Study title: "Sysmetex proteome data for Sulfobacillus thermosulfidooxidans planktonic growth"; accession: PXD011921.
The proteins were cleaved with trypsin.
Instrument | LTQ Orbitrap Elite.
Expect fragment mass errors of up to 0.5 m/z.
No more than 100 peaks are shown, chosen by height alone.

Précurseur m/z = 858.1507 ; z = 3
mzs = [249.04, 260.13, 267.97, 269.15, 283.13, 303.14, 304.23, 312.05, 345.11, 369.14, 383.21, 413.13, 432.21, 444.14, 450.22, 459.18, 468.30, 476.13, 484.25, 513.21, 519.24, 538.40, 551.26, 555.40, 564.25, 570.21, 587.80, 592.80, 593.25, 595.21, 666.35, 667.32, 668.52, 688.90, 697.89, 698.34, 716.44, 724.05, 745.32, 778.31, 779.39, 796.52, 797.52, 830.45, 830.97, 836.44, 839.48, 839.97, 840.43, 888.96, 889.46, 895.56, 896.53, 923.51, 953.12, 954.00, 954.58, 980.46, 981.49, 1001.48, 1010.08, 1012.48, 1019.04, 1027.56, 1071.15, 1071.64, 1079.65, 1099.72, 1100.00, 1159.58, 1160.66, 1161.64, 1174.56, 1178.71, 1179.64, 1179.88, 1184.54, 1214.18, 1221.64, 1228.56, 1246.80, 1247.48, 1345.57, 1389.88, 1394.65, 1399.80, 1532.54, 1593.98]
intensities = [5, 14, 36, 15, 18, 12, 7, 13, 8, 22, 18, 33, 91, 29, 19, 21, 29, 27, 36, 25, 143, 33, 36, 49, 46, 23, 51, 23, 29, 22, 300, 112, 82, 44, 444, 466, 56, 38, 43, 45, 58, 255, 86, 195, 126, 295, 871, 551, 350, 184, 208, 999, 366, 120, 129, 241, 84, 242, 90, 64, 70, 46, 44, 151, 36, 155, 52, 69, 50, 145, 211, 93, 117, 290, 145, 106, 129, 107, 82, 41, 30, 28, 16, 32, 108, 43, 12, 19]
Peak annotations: 432.21 is y4 | 519.24 is y5 | 666.35 is y6 | 779.39 is y7 | 836.44 is y8 | 923.51 is y9 | 980.46 is y10 | 564.25 is y11^2+ | 1184.54 is y12 | 592.80 is y12^2+ | 1394.65 is y14 | 698.34 is y14^2+ | 839.48 is y17^2+ | 889.46 is y18^2+ | 953.12 is y19^2+ | 383.21 is b4 | 484.25 is b5 | 555.40 is b6 | 796.52 is b8 | 895.56 is b9 | 1079.65 is b11 | 1178.71 is b12 | 954.00 is b20^2+ | 1027.56 is b21^2+ | 1071.15 is b22^2+ | 1099.72 is b23^2+ | 688.90 is y14-H2O^2+ | 830.45 is y17-H2O^2+ | 1160.66 is b12-H2O | 1221.64 is y25-NH3^2+ or y25-H2O^2+ | 667.32 is y6 M+1 | 797.52 is b8 M+1 | 896.53 is b9 M+1 | 981.49 is y10 M+1 | 1179.64 is b12 M+1
Candidate peptides:
#1 LGLVTALQVPSVPLGFGSGLFSGDLK (99%)
Modified residues: none
Chemical formula: C120H194N28O34
Calculated monoisotopic mass: 2571.4312 Da
Precursor mass error: -0.4 ppm
Explained intensity: 64%
Cleavages seen: 18 of 25
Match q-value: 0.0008